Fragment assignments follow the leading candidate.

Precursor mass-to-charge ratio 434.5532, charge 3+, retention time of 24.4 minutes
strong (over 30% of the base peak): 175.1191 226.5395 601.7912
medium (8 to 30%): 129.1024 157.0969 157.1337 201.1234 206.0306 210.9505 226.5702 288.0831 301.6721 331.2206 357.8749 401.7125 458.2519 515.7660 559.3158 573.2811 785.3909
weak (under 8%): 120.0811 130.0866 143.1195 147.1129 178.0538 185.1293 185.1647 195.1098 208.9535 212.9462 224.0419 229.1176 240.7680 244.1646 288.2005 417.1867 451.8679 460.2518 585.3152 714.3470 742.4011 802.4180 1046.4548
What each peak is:
129.1024 → a(2)
157.0969 → b(2)
157.1337 → int(IA-CO)
175.1191 → y(1)
185.1293 → int(IA)
201.1234 → int(DI-CO)
229.1176 → int(DI)
288.0831 → int(GDD)
301.6721 → y(5)++
331.2206 → y(2)
401.7125 → y(7)++
458.2519 → y(8)++
515.7660 → y(9)++
573.2811 → y(10)++
585.3152 → y(5)-NH3
601.7912 → y(11)++
714.3470 → y(6)-NH3
785.3909 → y(7)-NH3
802.4180 → y(7)
Top candidate: VGDDIAEAAERR (confidence 0.99)
PTMs: none
Precursor mass error: +0.5 ppm
Explained intensity: 63%
Cleavages seen: 8 of 11
Order not fixed by the main ion series: A6-E7, A8-E10

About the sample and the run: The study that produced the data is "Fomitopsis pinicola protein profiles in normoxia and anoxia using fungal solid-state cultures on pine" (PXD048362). The material is from Fomitopsis pinicola. Digestion protease: trypsin. Spectrometer: Orbitrap Exploris 480.